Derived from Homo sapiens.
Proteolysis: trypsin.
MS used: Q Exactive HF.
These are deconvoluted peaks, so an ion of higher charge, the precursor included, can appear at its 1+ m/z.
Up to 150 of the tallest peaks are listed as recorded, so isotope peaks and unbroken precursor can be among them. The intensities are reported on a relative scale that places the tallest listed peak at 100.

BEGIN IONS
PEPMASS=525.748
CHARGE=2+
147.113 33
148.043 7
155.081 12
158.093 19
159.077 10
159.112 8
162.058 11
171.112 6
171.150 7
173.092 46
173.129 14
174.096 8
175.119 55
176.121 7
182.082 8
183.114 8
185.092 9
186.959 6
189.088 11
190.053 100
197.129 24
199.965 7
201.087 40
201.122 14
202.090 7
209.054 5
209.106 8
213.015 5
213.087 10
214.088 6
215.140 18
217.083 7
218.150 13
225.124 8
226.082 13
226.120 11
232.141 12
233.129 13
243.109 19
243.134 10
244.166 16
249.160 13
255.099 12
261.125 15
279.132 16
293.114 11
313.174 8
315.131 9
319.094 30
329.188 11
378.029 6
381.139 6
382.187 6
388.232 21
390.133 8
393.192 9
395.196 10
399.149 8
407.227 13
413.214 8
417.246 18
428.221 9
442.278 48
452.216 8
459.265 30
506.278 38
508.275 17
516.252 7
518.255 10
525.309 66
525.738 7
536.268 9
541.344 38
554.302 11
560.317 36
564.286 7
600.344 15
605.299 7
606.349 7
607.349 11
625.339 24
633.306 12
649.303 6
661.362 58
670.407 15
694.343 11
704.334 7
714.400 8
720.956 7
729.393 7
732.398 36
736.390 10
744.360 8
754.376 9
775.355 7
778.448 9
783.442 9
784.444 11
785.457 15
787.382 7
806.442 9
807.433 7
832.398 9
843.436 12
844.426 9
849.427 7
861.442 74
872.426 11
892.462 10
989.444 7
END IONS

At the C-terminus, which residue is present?
R, that is, arginine.

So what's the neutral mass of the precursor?
With 1.00728 as the proton mass, (m/z − 1.00728) × 2 = 1049.481 Da.

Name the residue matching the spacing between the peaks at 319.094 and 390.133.
Observed difference: 71.039. Matching residue: alanine (A). Residue mass: 71.037.

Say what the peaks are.
- y1, 175.119
- y2, 232.141
- y4, 388.232
- y5, 459.265
- y6, 560.317
- y7, 661.362
- y8, 732.398
- y9, 861.442
- b1, 190.053
- b2, 319.094
- b3, 390.133
- y1-NH3, 158.093
- y8-H2O, 714.400
- y9-H2O, 843.436
- y9-NH3, 844.426
- b2-CH4SO, 255.099
- a1, 162.058
- y1 isotope, 176.121

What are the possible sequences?
(ac)-M(ox)EATTAGVGR 0.99

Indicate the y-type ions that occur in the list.
y1, y2, y4, y5, y6, y7, y8 and y9.

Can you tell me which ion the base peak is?
The peak at m/z 190.053 belongs to b1, i.e. the first residue (M), charge 1+.